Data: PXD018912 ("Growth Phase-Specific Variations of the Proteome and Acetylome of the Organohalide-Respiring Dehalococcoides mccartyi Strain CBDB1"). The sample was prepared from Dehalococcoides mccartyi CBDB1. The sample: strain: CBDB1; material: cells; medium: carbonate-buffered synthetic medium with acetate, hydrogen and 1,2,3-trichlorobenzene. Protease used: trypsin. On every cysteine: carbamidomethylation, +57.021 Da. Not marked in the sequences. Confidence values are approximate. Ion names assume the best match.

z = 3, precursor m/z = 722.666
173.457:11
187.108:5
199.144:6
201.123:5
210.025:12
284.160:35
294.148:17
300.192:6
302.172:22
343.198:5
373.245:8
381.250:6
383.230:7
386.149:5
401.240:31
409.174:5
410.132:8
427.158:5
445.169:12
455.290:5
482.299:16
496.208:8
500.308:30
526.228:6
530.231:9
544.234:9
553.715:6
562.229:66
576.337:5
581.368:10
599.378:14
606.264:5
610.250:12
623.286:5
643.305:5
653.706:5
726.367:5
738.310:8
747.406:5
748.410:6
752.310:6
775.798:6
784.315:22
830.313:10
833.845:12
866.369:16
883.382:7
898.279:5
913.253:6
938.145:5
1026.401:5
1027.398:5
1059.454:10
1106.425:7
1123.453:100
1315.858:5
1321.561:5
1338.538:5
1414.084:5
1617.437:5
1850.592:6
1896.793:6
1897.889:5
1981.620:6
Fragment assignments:
  294.148 y2
  409.174 y3
  496.208 y4
  610.250 y5
  738.310 y6
  866.369 y7
  1026.401 y8
  1123.453 y9
  562.229 y9²⁺
  1338.538 y11
  784.315 y14²⁺
  833.845 y15²⁺
  883.382 y16²⁺
  302.172 b3
  401.240 b4
  500.308 b5
  599.378 b6
  1059.454 y9-CH4SO
  1106.425 y9-NH3
  530.231 y9-CH4SO²⁺
  553.715 y9-NH3²⁺
  752.310 y14-CH4SO²⁺
  775.798 y14-NH3²⁺
  284.160 b3-H2O
  383.230 b4-H2O
  482.299 b5-H2O
  581.368 b6-H2O
  373.245 a4
  199.144 internal VV
  201.123 internal SL
  300.192 internal SLV
  386.149 internal QPC
  445.169 internal QNSD
  1027.398 y8+i
Possible identities: {"TSLVVVGN(deam)GSQPCQQNSDM(ox)K": "95%"}
PTMs: deamidation on N8 and oxidation on M19
Calculated monoisotopic mass: 2164.9729 Da
Protein match: Protein GrpE (grpE, A0A916KN20)
Residues: 168-187
Measured neutral mass: 2164.976 Da